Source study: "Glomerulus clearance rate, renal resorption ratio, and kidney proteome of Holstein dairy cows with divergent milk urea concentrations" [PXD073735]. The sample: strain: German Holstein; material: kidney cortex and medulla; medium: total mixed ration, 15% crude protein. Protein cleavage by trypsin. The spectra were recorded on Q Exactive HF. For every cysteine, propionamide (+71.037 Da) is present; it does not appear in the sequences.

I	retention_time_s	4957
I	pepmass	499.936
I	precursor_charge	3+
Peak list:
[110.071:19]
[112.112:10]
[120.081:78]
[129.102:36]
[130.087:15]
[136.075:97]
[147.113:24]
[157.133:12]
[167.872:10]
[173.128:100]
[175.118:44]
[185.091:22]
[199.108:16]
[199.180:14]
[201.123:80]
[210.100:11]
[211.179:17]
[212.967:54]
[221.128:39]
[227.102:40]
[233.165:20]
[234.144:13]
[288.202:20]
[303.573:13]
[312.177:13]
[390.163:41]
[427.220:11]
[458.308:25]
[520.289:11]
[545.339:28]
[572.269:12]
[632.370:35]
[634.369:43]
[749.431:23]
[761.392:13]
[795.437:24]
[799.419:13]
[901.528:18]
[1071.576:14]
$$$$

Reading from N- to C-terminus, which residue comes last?
Arginine, R.

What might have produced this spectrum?
SLPEYLYSSGLLR
Certainty: very strong, 99%

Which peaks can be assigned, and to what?
136.08 (Imm-Y); 173.13 (a2); 175.12 (y1); 199.11 (int. PE-CO); 201.12 (b2); 227.10 (int. PE); 288.20 (y2); 390.16 (int. PEY); 427.22 (b4); 458.31 (y4); 545.34 (y5); 572.27 (b5-H2O); 632.37 (y6); 795.44 (y7); 1071.58 (y9)

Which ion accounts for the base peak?
Peak m/z 173.128 -> a2: the first 2 residues (SL), charge 1+, minus CO.

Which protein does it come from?
Acyl-coenzyme A thioesterase MBLAC2 (MBLAC2, A5PJT0), residues 52 to 64.

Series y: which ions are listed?
y1, y2, y4, y5, y6, y7 and y9.